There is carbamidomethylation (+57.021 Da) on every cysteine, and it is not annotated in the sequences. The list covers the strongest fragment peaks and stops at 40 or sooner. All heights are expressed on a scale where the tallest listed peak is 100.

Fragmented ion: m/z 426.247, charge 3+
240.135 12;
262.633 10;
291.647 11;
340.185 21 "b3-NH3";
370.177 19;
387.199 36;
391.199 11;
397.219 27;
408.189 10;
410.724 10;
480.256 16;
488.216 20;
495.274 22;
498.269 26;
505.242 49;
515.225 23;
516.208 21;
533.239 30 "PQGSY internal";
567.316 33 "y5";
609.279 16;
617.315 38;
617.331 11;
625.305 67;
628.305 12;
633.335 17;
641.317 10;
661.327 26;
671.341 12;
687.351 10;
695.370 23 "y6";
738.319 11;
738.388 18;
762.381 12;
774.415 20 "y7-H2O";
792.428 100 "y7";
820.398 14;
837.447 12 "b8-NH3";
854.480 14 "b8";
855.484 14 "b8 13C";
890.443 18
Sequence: KVEKPQGSYIK (90%)
Mods: none
Formula: C58H97N15O17
Calculated mass: 1275.7187 Da
Bonds covered: 4 of 10
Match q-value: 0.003
Measured neutral mass: 1275.719 Da

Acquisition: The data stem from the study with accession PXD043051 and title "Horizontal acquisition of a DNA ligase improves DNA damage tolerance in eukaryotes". Sample organism: Adineta vaga. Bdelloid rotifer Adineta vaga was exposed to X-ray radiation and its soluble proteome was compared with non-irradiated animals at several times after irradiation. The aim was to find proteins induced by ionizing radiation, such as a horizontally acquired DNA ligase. Sample details: material: whole animal soluble protein extract. enzyme=trypsin. The spectra were recorded on timsTOF Pro.